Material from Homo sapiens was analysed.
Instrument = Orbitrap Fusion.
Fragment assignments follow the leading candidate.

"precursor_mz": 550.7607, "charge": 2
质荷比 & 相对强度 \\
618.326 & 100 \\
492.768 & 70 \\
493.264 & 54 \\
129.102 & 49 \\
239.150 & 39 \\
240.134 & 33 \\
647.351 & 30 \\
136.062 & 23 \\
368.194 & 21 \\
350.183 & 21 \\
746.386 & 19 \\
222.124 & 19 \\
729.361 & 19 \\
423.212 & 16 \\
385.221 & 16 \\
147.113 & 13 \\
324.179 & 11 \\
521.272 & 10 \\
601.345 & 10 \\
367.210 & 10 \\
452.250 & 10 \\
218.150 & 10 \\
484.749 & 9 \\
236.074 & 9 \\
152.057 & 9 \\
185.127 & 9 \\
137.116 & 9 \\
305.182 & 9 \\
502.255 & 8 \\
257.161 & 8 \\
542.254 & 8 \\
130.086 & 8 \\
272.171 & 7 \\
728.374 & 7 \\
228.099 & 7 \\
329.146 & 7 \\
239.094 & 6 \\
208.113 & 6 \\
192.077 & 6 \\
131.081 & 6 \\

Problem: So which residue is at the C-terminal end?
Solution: Lysine, i.e. K.

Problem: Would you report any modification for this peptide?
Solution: Reportable modification: yes; phosphorylation on S5.

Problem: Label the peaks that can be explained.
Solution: 147.113 = y(1), 218.150 = y(2), 305.182 = y(3), 452.250 = y(4), 257.161 = b(2), 385.221 = b(3), 129.102 = y(1)-H2O, 130.086 = y(1)-NH3, 521.272 = y(5)-H3PO4, 618.326 = y(6)-H3PO4, 746.386 = y(7)-H3PO4, 239.150 = b(2)-H2O, 240.134 = b(2)-NH3, 367.210 = b(3)-H2O, 368.194 = b(3)-NH3

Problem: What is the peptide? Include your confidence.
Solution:
  QKQPS[+79.9663]FSAK [98%]